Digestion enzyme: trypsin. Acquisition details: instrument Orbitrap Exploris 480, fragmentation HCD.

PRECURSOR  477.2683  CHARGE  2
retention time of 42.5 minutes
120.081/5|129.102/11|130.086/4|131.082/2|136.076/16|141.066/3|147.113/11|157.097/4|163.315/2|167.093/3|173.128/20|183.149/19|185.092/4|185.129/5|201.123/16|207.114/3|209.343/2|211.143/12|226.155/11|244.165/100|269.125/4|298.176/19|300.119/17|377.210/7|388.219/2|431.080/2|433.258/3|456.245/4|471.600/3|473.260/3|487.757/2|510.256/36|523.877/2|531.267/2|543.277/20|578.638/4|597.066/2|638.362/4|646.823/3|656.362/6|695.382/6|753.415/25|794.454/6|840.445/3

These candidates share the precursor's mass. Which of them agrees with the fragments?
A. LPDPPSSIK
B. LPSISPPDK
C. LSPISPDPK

Option C. Per candidate, the matched b and y ions number 3 for A, 7 for B and 10 for C.

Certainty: near certain, 99%
Peaks accounted for:
* 129.102 = y1-18
* 130.086 = y1-17
* 147.113 = y1
* 157.097 = SP-28 internal
* 173.128 = a2
* 183.149 = PI-28 internal
* 185.092 = SP internal
* 201.123 = b2
* 211.143 = PI internal
* 226.155 = y2-18
* 244.165 = y2
* 298.176 = b3
* 300.119 = SPD internal
* 377.210 = y7^2
* 456.245 = y4
* 510.256 = PISPD internal
* 543.277 = y5
* 656.362 = y6
* 753.415 = y7
* 840.445 = y8